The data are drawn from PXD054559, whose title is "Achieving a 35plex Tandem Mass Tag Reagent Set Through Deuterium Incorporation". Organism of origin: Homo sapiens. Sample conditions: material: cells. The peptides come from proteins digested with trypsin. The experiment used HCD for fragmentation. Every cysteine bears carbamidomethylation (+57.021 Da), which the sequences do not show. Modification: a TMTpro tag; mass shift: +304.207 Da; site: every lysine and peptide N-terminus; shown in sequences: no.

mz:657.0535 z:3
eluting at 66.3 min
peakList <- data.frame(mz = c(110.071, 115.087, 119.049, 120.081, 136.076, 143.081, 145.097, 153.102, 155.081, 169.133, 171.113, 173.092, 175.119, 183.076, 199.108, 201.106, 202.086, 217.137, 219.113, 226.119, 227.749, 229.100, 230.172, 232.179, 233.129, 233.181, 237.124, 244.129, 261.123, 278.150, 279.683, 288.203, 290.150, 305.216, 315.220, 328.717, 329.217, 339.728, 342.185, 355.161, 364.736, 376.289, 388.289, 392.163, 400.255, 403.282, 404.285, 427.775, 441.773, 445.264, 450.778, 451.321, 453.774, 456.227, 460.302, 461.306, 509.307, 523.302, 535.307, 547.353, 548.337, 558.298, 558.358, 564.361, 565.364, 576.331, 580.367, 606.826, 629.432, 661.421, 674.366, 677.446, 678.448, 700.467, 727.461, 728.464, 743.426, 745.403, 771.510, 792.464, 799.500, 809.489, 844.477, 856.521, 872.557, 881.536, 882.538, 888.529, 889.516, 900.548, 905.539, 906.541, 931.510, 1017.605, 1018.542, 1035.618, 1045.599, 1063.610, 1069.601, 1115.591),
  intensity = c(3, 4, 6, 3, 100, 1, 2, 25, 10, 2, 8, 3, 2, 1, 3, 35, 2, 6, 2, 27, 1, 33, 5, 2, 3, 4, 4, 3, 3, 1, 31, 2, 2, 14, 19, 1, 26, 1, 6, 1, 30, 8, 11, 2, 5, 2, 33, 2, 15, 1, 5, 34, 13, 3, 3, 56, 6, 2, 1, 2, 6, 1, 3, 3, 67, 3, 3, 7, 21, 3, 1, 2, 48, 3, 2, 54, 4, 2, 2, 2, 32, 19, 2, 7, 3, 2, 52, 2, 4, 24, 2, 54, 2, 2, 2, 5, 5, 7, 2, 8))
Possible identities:
1. VGPVAATYPMLNK (99%)
Formula: C78[13C]14H151N17[15N]4O23S
Calculated mass: 1968.1363 Da
Explained intensity: 72%
Bonds covered: 11 of 12
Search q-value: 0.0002
Source protein: Inositol-3-phosphate synthase 1 (ISYNA1, Q9NPH2)
Protein positions: 518-530
Organism: Homo sapiens
Precursor neutral mass: 1968.139 Da
Order not shown by the fragments: V4-A5
Annotated peaks: imm(Y) at 136.076; y2 at 565.364; b2 at 461.306; y5 at 906.541; b5 at 728.464; b7-H2O at 882.538; y3 at 678.448; PM-CO internal at 201.106; y1 at 451.321; PM internal at 229.100; b1 at 404.285; b6 at 799.500; AAT-H2O internal at 226.119; b7 at 900.548; y4 at 809.489; whole tag at 305.216; y5++ at 453.774; GP internal at 155.081; a1 at 376.289; VA internal at 171.113; b8 at 1063.610; y2-NH3 at 548.337; PML internal at 342.185; b8-H2O at 1045.599; a8 at 1035.618; y5-NH3 at 889.516; AA-CO internal at 115.087; AAT internal at 244.129; YP-CO internal at 233.129; AT internal at 173.092; a5 at 700.467; YP internal at 261.123; b3 at 558.358; a7 at 872.557; y3-NH3 at 661.421; PMLN internal at 456.227; a6 at 771.510; y4-NH3 at 792.464; y6 at 1069.601; YPM internal at 392.163; AT-CO internal at 145.097; y2-H2O at 547.353; y3++ at 339.728; y6++ at 535.307; y5-NH3++ at 445.264; AA internal at 143.081